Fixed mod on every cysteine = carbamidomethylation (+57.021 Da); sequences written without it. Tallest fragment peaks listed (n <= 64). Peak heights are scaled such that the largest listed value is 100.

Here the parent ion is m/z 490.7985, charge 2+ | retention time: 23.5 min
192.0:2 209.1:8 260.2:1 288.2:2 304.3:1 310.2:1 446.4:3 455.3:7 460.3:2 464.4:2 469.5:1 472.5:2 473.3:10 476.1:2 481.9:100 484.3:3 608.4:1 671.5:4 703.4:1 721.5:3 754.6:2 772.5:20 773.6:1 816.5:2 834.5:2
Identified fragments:
671.5  y6
772.5  y7 +T
455.3  y8^2 +H
209.1  b2 +AH
608.4  b6
721.5  b7 +L
834.5  b8 +I
446.4  y8-18^2
703.4  b7-18
816.5  b8-18
481.9  precursor-18^2
773.6  y7 13C
Shortlist:
#1 AHTNIALIK | 99%
Calculated mass: 979.5815 Da
Mass error: +1.0 ppm
Share of listed intensity explained: 83%
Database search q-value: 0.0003
Source protein: diphosphomevalonate decarboxylase (mvaD, A0A0H3K6I2)
Residues: 9-17

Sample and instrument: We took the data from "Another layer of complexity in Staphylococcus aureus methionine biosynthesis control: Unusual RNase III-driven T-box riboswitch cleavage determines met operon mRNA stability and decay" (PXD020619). The biological source of the sample is Staphylococcus aureus subsp. aureus str. Newman. Recorded for this sample: strain: Newman; material: cells; medium: chemically defined medium without methionine; treatment: methionine addition after methionine deprivation; dose: 10 mM methionine; time: 60 min after methionine addition; method: Orbitrap Elite, label-free. The peptides result from digestion with trypsin. Frag. method: CID. Fragment tolerance: 0.5 m/z.